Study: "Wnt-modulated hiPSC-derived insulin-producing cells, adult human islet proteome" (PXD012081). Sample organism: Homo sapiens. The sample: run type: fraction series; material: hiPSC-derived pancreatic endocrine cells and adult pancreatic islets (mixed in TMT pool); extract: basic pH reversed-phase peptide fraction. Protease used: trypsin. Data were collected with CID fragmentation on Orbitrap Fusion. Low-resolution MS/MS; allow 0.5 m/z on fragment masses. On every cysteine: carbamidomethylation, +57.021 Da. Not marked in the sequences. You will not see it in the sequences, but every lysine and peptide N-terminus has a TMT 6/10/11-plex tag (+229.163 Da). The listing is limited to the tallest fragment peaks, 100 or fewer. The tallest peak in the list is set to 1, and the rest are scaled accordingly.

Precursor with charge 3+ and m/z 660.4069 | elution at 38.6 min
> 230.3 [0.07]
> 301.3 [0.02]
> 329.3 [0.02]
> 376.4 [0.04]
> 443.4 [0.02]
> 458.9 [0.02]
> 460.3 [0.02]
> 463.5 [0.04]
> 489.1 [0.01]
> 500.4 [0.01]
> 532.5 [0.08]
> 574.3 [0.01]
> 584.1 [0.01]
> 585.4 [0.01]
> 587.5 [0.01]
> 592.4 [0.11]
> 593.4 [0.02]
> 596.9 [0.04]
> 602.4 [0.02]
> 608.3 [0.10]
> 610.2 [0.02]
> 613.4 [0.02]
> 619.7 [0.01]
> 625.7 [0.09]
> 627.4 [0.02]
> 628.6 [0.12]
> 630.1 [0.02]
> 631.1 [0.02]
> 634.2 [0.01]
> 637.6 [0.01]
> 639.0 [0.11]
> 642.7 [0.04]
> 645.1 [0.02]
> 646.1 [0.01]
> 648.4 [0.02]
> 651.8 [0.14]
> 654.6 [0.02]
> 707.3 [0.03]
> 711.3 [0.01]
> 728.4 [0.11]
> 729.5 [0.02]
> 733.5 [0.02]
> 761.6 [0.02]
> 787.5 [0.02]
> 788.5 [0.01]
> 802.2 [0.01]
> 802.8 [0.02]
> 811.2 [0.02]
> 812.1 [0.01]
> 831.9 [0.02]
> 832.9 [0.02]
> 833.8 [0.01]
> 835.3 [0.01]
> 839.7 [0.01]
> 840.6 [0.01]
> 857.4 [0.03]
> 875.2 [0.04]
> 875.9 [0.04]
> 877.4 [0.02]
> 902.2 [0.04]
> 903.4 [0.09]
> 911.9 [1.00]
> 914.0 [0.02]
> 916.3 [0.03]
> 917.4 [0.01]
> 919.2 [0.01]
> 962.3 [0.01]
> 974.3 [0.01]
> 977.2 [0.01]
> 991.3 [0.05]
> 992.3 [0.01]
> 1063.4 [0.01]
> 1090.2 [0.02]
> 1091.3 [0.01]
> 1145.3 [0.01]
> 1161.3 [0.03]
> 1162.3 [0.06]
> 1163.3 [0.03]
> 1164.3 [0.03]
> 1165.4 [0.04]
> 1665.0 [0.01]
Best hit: AKEEGSWKK (confidence 0.90)
Modified residues: only the fixed ones
Molecular formula: C79[13C]16H155N17[15N]4O23
Calculated mass: 1978.2023 Da
Precursor error: -1.7 ppm
Share of listed intensity explained: 6%
Bond coverage: 3 of 8
Taxon: Homo sapiens
Fragment annotation: 376.4 y1 | 532.5 y5(2+) | 596.9 y6(2+) | 787.5 b3 | 788.5 b3 M+1